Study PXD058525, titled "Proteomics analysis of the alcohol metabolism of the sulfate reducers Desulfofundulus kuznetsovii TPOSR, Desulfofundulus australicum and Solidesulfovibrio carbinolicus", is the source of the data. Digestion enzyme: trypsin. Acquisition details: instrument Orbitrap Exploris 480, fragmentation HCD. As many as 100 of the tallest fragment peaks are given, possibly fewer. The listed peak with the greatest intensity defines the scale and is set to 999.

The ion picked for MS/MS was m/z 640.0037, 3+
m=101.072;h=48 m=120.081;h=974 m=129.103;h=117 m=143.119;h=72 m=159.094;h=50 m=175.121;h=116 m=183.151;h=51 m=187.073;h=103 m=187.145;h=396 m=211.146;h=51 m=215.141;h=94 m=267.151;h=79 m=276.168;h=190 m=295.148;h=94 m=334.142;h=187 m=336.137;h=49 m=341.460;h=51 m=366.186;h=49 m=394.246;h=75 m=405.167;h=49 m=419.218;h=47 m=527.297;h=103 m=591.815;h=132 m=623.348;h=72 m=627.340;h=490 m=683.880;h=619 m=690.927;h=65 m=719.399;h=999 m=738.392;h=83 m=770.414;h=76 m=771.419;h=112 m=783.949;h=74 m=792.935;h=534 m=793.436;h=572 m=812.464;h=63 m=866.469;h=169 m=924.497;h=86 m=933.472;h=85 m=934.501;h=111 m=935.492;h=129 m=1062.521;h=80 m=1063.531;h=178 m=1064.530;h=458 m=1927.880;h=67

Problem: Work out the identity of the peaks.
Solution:
- y1 +R, 175.121
- y2 +T, 276.168
- y6²⁺, 394.246
- y8²⁺ +HE, 527.297
- y9²⁺ +E, 591.815
- y10²⁺ +A, 627.340
- y11²⁺ +L, 683.880
- y12²⁺ +A, 719.399
- y13²⁺ +F, 792.935
- y14²⁺ +F, 866.469
- b2 +AD, 187.073
- b3 +F, 334.142
- FF-CO internal, 267.151
- FF internal, 295.148
- FFA internal, 366.186
- imm F, 120.081
- y13²⁺ M+1, 793.436

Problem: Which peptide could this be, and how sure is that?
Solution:
1. ADFFALAEHELRLETR (prob. 99%)

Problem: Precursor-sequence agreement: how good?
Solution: Error in ppm: +7.7 (calculated m/z 639.9988).

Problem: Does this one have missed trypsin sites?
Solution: 1 missed: after R12.

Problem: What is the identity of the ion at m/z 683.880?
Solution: The ion y11²⁺ gives the peak at m/z 683.880; it corresponds to the last 11 residues (LAEHELRLETR), charge 2+.

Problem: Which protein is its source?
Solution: Cytidyltransferase (C3Y92_20335, A0A4V0YRF5, Solidesulfovibrio carbinolicus), residues 382 to 397.